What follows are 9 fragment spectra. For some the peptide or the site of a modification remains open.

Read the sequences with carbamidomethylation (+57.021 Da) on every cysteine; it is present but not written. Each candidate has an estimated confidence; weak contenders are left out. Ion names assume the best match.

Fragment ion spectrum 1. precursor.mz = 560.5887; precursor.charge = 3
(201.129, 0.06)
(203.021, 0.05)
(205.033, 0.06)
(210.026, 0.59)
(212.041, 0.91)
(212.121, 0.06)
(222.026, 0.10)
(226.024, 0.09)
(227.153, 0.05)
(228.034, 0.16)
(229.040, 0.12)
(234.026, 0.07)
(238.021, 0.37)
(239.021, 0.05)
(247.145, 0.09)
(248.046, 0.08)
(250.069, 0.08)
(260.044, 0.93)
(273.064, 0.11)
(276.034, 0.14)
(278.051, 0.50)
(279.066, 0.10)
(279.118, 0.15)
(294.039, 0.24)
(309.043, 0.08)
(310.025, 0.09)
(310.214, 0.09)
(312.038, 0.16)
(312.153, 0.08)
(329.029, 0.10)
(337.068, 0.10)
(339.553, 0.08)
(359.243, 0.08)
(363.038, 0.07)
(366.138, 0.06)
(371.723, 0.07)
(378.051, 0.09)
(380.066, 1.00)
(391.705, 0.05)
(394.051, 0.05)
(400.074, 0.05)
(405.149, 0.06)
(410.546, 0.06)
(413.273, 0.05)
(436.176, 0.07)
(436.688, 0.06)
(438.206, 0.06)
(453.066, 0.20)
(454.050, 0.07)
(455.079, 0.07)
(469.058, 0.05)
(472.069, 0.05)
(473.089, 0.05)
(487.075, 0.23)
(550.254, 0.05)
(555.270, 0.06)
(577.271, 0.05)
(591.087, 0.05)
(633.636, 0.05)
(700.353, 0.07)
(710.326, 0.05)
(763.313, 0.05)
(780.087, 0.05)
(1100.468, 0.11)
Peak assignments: 577.271 = b(5)+
ID: NTM(+15.99)TLLEM(+15.99)HEWSR
P(correct): 60%
Lower-ranked matches: another sequence or form (40%)

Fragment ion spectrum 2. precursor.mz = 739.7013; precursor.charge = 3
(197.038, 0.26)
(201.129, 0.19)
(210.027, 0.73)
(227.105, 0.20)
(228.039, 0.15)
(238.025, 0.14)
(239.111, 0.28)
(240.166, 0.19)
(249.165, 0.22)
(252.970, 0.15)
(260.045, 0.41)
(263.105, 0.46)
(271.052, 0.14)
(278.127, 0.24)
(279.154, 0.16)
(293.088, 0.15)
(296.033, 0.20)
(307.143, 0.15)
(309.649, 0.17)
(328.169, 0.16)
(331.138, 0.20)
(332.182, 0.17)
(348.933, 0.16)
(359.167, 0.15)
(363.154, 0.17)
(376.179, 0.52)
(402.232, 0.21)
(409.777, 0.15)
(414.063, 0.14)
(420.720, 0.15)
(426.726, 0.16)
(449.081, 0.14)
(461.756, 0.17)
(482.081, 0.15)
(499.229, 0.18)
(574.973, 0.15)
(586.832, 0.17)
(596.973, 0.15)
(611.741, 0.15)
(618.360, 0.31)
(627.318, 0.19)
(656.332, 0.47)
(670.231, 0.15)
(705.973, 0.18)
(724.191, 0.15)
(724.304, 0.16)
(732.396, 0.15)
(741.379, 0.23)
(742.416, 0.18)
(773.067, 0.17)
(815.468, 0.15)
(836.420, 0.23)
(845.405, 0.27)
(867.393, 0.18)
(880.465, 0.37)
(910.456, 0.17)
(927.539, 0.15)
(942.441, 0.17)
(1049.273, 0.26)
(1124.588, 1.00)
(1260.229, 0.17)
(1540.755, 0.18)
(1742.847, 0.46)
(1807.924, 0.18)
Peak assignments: 263.105 = b(2)+ | 618.360 = y(5)+ | 836.420 = y(14)++ | 880.465 = y(7)+ | 1742.847 = y(15)+
ID: FDLVASKNDAFEDFAWLTK
P(correct): 90%
Calculated monoisotopic mass: 2216.0790 Da; Precursor mass error: +1.4 ppm; From protein: Large ribosomal subunit protein mL46 (MRPL17, P36528); Order not shown by the fragments: F1-D2, L3-V4, S6-E12, D13-F14, A15-K19

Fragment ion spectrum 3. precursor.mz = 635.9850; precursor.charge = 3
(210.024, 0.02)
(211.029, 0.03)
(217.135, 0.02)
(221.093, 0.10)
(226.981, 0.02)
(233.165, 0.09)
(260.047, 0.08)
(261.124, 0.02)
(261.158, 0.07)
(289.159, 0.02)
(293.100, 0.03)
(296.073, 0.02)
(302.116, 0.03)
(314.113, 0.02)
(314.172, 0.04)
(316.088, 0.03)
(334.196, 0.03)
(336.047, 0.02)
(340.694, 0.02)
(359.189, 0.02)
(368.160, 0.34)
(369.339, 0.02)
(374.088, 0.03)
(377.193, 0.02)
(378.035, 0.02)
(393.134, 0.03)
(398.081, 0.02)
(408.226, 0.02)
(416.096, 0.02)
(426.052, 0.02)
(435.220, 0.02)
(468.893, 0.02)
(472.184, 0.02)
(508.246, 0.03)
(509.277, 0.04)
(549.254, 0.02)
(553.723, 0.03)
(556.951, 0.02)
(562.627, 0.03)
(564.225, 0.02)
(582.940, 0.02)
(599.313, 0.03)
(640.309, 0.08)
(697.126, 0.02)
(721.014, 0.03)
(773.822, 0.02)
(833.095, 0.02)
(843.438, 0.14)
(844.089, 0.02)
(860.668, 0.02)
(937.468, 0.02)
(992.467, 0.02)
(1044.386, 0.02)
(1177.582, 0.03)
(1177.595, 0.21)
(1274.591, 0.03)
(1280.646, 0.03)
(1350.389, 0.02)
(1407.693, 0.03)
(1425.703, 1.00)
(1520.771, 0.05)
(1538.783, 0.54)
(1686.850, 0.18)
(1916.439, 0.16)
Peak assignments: 221.093 = b(2)+ | 233.165 = internal FL-CO | 261.158 = internal FL | 368.160 = b(3)+ | 408.226 = internal FLF | 509.277 = internal FLFT | 549.254 = y(5)+ | 562.627 = y(14)+++ | 843.438 = y(14)++ | 1177.582 = y(10)+ | 1407.693 = y(12)-H2O+ | 1425.703 = y(12)+ | 1520.771 = y(13)-H2O+ | 1538.783 = y(13)+
ID: GYFLFTPFIRDDTGEK
P(correct): 90%
Calculated monoisotopic mass: 1904.9309 Da; Precursor mass error: +1.2 ppm; From protein: Cytochrome oxidase assembly protein SHY1 (SHY1, P53266); Order not shown by the fragments: G1-Y2, F5-T6, P7-D11, D12-K16

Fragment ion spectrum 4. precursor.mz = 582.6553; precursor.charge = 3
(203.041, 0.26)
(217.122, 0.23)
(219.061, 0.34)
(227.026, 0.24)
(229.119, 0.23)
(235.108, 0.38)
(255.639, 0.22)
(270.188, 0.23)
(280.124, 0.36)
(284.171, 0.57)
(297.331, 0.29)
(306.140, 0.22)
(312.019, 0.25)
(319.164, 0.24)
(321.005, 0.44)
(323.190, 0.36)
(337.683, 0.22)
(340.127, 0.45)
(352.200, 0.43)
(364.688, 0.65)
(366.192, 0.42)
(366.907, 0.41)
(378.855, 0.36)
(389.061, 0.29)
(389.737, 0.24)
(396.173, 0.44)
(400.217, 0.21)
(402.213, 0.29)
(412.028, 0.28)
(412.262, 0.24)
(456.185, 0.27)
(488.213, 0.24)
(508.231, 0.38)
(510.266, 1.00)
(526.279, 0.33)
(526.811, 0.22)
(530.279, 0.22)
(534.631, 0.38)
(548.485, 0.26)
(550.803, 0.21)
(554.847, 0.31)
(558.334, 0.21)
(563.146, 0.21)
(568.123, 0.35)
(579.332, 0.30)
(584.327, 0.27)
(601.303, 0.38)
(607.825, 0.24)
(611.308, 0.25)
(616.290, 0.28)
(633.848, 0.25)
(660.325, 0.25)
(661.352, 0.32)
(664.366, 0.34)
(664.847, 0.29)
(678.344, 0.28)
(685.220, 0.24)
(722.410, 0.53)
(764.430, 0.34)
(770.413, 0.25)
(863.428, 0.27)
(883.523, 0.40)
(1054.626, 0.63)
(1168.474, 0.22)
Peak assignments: 255.639 = y(4)++ | 284.171 = y(2)+ | 306.140 = b(3)+ | 510.266 = y(4)+ | 607.825 = y(10)++ | 661.352 = b(6)+ | 664.366 = y(11)++ | 722.410 = y(6)+ | 764.430 = y(13)++
ID: AFSILESLYLVPEHK
P(correct): 99%
Calculated monoisotopic mass: 1744.9400 Da; Precursor mass error: +2.3 ppm; From protein: DNA-directed RNA polymerase, mitochondrial (RPO41, P13433); Order not shown by the fragments: A1-F2, S7-Y9, L10-V11, P12-E13, H14-K15

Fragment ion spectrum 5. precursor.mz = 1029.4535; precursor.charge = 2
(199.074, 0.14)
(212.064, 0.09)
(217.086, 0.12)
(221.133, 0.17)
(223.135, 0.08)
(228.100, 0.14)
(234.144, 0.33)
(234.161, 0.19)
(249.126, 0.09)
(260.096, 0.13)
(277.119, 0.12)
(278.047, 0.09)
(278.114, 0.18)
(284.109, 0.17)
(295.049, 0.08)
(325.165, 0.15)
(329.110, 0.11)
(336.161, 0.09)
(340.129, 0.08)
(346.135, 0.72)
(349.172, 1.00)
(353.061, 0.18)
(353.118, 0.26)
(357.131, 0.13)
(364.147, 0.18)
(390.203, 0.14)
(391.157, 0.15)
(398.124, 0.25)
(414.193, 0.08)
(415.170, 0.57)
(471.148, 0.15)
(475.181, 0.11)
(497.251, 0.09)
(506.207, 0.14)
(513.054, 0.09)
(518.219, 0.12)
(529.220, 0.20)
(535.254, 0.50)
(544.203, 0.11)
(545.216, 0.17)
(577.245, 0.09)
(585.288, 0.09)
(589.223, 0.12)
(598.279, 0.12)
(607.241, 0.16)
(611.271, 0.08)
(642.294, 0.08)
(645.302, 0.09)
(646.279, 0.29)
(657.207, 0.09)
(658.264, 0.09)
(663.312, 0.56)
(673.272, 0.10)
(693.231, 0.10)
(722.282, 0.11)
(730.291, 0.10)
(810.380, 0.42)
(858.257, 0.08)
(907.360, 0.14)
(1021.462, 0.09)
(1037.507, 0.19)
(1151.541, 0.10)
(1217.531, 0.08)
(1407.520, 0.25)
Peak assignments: 199.074 = b(2)-H2O+ | 217.086 = b(2)+ | 234.144 = y(2)+ | 277.119 = internal FE | 336.161 = a(3)+ | 346.135 = b(3)-H2O+ | 349.172 = y(3)+ | 364.147 = b(3)+ | 415.170 = internal NNW | 475.181 = b(4)-H2O+ | 518.219 = y(4)-NH3+ | 529.220 = internal NNWN | 535.254 = y(4)+ | 577.245 = internal FQWD | 589.223 = b(5)-H2O+ | 607.241 = b(5)+ | 645.302 = y(5)-H2O+ | 646.279 = y(5)-NH3+ | 663.312 = y(5)+ | 810.380 = y(6)+ | 907.360 = b(7)+ | 1037.507 = y(8)+ | 1151.541 = y(9)+
ID: DTFENNWNNLFQWDSK
P(correct): 99%
Calculated monoisotopic mass: 2056.8915 Da; Precursor mass error: +0.5 ppm; From protein: Small ribosomal subunit protein mS41 (FYV4, P38783); Order not shown by the fragments: D1-T2, E4-N5, N6-W7, N9-L10, S15-K16

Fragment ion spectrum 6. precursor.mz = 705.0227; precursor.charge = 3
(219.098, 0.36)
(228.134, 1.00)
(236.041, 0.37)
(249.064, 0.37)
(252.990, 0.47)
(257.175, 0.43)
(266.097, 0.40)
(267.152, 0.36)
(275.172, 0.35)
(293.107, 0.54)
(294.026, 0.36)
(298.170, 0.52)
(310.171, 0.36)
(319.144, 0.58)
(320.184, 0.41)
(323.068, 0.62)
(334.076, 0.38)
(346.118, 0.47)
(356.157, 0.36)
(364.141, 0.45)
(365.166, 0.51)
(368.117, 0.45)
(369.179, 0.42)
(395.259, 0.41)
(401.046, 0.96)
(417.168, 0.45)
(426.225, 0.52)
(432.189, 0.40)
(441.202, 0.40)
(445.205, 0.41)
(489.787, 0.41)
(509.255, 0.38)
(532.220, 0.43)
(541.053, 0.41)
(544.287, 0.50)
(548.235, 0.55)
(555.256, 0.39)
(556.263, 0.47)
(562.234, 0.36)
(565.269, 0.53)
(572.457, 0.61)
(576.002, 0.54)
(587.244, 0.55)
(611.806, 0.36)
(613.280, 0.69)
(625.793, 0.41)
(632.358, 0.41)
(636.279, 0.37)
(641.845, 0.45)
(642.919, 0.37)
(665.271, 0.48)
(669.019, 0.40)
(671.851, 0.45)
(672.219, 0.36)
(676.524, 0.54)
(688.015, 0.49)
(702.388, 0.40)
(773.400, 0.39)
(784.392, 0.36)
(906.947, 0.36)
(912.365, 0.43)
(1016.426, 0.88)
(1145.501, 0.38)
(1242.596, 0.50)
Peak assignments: 310.171 = y(2)+ | 544.287 = y(4)+ | 556.263 = y(9)-H2O++ | 565.269 = y(9)++ | 613.280 = y(10)-NH3++ | 784.392 = y(13)++ | 1016.426 = y(8)+ | 1242.596 = y(10)+
ID: GIIFDPEVLLNNDEFSYK
P(correct): 90%
Calculated monoisotopic mass: 2112.0415 Da; Precursor mass error: +2.2 ppm; From protein: Mitochondrial GTPase 1 (MTG1, Q03151); Order not shown by the fragments: G1-D5, P6-V8, N11-E14, F15-S16, Y17-K18

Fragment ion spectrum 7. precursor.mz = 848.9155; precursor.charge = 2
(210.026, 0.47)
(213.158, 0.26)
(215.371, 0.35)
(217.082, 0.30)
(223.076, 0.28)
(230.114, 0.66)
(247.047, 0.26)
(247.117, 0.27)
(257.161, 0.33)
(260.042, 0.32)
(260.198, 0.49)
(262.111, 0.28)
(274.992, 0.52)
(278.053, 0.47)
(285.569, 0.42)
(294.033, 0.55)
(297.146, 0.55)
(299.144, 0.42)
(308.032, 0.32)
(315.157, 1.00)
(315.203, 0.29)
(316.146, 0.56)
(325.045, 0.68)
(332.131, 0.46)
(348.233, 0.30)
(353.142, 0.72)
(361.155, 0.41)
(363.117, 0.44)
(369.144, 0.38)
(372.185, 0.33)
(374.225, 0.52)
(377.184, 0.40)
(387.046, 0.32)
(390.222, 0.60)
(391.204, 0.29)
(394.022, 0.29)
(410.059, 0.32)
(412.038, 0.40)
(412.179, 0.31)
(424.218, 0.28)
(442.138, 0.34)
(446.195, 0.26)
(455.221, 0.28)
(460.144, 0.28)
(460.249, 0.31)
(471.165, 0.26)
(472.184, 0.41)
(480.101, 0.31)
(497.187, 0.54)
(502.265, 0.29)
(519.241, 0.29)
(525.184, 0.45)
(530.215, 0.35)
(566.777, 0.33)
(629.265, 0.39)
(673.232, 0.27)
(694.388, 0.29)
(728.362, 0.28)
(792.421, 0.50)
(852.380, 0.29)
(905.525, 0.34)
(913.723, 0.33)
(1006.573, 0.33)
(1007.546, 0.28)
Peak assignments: 230.114 = b(3)+ | 257.161 = y(2)-NH3+ | 361.155 = b(4)+ | 472.184 = b(5)-H2O+ | 792.421 = y(6)+ | 905.525 = y(7)+ | 1006.573 = y(8)+
ID: TAGMENSTLEEFLVR
P(correct): 90%
Calculated monoisotopic mass: 1695.8138 Da; Precursor mass error: +1.6 ppm; From protein: ATPase synthesis protein 25, mitochondrial (ATP25, Q03153); Order not shown by the fragments: T1-G3, E5-S7, E10-R15

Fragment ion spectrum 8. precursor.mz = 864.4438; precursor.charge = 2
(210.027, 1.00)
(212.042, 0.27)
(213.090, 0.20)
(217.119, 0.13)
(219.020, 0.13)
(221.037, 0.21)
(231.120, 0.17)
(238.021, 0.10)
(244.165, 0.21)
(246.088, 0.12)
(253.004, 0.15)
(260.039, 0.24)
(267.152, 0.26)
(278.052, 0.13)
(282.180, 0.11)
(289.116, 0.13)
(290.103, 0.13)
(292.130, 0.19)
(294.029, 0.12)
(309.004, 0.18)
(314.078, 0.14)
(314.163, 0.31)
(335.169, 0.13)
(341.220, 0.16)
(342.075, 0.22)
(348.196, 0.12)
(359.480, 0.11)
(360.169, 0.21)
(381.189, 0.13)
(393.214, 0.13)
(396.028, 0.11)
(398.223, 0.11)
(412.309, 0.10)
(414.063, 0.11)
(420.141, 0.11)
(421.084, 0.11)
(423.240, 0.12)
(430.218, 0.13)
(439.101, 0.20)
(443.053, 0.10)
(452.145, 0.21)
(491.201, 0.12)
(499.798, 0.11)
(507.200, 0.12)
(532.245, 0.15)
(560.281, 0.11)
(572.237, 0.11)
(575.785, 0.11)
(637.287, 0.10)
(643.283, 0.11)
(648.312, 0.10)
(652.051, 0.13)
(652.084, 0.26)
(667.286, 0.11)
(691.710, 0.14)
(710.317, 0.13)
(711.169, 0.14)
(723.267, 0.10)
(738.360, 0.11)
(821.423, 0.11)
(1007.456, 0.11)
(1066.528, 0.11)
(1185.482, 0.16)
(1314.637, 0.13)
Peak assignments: 560.281 = y(4)+
ID: GYYVLTPNFLHEFK
P(correct): 60%
Lower-ranked matches: another sequence or form (40%)

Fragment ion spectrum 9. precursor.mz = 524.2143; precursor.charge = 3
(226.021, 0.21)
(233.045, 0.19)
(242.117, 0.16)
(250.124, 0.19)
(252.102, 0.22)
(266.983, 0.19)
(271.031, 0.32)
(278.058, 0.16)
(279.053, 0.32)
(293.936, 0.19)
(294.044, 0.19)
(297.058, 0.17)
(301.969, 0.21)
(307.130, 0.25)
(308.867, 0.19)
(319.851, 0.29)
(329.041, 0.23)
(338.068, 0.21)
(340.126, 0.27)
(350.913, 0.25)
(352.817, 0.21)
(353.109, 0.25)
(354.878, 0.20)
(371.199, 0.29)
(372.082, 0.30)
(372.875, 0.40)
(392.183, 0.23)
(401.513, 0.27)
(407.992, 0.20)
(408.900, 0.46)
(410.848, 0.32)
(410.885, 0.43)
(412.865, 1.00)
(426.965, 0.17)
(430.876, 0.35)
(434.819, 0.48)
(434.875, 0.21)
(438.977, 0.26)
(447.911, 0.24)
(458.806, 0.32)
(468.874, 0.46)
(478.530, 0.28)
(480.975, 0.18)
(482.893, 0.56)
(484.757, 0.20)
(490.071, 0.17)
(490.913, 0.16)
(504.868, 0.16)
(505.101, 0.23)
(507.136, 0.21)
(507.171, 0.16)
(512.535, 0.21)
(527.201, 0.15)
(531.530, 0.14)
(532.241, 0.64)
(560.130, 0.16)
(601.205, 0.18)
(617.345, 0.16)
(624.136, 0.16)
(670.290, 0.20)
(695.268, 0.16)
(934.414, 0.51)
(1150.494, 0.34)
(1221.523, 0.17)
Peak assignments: 532.241 = y(9)++ | 934.414 = y(8)+ | 1150.494 = y(10)+ | 1221.523 = y(11)+
ID: M(+15.99)SDASEGCNHFTAK
P(correct): 90%
Calculated monoisotopic mass: 1569.6188 Da; Precursor mass error: +1.4 ppm; From protein: Steryl acetyl hydrolase 1 (SAY1, P53324); Order not shown by the fragments: M1-D3, G7-K14

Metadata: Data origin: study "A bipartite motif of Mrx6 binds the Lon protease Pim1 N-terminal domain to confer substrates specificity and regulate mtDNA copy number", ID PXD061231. Sample origin: Saccharomyces cerevisiae. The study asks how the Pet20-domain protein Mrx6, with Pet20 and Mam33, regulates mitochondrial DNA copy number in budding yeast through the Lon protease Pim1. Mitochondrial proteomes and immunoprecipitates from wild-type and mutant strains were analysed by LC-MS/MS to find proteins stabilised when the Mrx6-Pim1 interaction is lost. Proteins were proteolysed with trypsin. Instrument of acquisition: impact II. Fragment peaks have been charge-reduced to 1+ wherever their charge could be determined.